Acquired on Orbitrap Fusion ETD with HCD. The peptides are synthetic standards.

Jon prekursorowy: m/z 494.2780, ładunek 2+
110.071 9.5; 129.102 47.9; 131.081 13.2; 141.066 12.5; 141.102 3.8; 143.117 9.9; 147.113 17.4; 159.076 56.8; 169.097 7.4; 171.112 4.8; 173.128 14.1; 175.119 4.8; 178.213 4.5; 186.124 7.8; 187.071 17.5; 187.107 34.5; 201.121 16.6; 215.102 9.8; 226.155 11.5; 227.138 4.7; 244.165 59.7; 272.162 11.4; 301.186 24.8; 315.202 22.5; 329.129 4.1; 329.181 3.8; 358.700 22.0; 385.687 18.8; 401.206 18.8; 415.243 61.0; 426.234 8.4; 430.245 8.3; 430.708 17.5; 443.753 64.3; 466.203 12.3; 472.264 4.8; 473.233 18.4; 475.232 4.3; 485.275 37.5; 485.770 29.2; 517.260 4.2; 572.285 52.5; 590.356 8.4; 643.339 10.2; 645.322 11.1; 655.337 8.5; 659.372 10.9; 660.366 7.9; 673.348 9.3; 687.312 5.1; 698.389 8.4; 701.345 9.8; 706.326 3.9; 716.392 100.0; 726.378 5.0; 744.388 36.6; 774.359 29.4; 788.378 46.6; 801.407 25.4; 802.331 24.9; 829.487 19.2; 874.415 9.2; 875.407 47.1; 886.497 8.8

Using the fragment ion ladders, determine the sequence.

The neutral mass calculated from the precursor m/z 494.2780 and charge 2+ is 986.541 Da.

y ladder, starting at 19.018 for water plus a proton, read from the C-terminus:
y1 147.113: +128.095 = K
y2 244.165: +97.052 = P
y3 315.202: +71.037 = A
y? 659.372: +344.170 = a gap, not read here
y? 716.392: +57.020 = G
y? 886.497: +170.105 = a gap consistent with A + V, or G + L/I
What remains between the final y ion and the whole peptide (MH+)? 101.05 = T

Reading the b ions from the N-terminus, with a proton (1.007) as the start:
b2 159.076: +158.069 = a gap consistent with A + S, or G + T
b3 272.162: +113.086 = L/I
b4 329.181: +57.019 = G
b? 673.348: +344.167 = a gap, not read here
b? 744.388: +71.040 = A
What is left from the last b ion to MH+ less water: 225.15 = a gap consistent with K + P

Between the cleavages of b 159.076 and y 886.497, by the precursor mass: 57.02 = G

Sequence with mass gaps: TGLG[344.167]APK. Any L could be I.

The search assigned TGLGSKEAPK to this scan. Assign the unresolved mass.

- SKE: calculated 344.170, observed 344.167
Calculated mass 986.540 Da; observed 986.541 Da.

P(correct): 0.99
Fragment assignments:
147.113: y1
244.165: y2
315.202: y3
659.372: y6
716.392: y7
358.700: y7^2
415.243: y8^2
886.497: y9
443.753: y9^2
159.076: b2
272.162: b3
329.181: b4
673.348: b7
744.388: b8
129.102: y1-H2O
226.155: y2-H2O
227.138: y2-NH3
426.234: y4-H2O
698.389: y7-H2O
141.066: b2-H2O
655.337: b7-H2O
726.378: b8-H2O
131.081: a2
301.186: a4
485.275: precursor-H2O^2
141.102: int(AP-CO)
143.117: int(GL-CO)
169.097: int(AP)
171.112: int(GL)
485.770: precursor-H2O^2 isotope
660.366: y6 isotope